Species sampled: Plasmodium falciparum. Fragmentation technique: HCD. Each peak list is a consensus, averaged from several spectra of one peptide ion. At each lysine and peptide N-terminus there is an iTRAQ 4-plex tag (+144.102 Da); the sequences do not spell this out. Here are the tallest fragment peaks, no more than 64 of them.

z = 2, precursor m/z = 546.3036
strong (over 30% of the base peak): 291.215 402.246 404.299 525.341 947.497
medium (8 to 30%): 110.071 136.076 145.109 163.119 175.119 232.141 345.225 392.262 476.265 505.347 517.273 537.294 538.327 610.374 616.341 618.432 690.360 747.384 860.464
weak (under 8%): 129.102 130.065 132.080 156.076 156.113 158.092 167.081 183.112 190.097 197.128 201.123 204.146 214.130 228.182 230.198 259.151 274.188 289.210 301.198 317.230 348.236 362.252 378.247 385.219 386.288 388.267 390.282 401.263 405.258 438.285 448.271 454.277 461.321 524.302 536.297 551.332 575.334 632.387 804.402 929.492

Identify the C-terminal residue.
R = arginine.

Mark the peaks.
- 175.119: y1
- 402.246: y3
- 517.273: y4
- 616.341: y5
- 747.384: y6
- 860.464: y7
- 232.141: b1
- 345.225: b2
- 476.265: b3
- 575.334: b4
- 690.360: b5
- 804.402: b6
- 158.092: y1-17
- 385.219: y3-17
- 204.146: a1
- 317.230: a2
- 448.271: a3
- 537.294: prec-18^2+
- 145.109: tag ion

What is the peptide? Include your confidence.
#1 SIMVDNLR (99%)

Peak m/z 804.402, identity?
m/z: 804.402 | Ion: b6 | Description: the first 6 residues (SIMVDN), charge 1+

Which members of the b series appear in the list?
b1, b2, b3, b4, b5 and b6.

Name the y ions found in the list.
y1, y3, y4, y5, y6 and y7.